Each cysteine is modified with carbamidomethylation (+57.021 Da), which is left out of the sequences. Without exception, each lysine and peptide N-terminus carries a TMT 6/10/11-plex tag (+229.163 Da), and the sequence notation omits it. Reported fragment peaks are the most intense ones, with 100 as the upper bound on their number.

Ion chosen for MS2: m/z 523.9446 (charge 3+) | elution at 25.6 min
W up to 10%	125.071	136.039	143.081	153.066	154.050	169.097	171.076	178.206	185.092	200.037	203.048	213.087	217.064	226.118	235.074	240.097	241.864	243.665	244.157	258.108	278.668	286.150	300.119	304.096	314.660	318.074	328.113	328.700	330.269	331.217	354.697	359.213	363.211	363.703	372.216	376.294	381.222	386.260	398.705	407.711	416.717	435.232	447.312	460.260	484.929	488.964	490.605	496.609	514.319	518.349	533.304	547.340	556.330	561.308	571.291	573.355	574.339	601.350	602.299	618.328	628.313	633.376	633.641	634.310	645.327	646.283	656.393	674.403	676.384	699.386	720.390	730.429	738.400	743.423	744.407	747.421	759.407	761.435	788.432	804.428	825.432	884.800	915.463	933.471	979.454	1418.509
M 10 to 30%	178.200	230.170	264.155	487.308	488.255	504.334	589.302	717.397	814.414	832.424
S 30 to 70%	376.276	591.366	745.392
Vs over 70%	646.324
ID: EETGVSM[Oxidation]SQK (confident, 99%)
PTMs: oxidation on M7
Precursor error: -0.1 ppm
Intensity explained: 71%
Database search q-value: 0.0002
Protein: Mitochondrial import inner membrane translocase subunit Tim21 (Timm21, Q8CCM6)
Protein positions: 89-98
Organism: Mus musculus
Residues the ladder does not order: none
Peak labels: 217.064 -> internal SM[Oxidation]-H2O, 230.170 -> tag ion, 235.074 -> internal SM[Oxidation], 244.157 -> y2-NH3++, 331.217 -> a1, 359.213 -> b1, 376.276 -> y1, 460.260 -> a2, 487.308 -> y2-NH3, 488.255 -> b2, 504.334 -> y2, 561.308 -> a3, 571.291 -> b3-H2O, 573.355 -> y3-H2O, 574.339 -> y3-NH3, 589.302 -> b3, 591.366 -> y3, 618.328 -> a4, 628.313 -> b4-H2O, 646.324 -> b4, 674.403 -> y4-CH4SO, 717.397 -> a5, 720.390 -> y4-H2O, 738.400 -> y4, 745.392 -> b5, 761.435 -> y5-CH4SO, 804.428 -> a6, 814.414 -> b6-H2O, 825.432 -> y5, 832.424 -> b6, 915.463 -> b7-CH4SO, 979.454 -> b7

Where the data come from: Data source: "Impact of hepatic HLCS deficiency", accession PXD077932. Sample: Mus musculus. The sample: run type: fraction series; material: liver; genotype: Hlcs floxed; time: 24 h fasted; tmt mix: eGFP-injected control and iCre-injected Hlcs liver knockout; fraction: 12. The proteins had been digested by trypsin. Note that the data were acquired on Orbitrap Fusion Lumos with HCD fragmentation.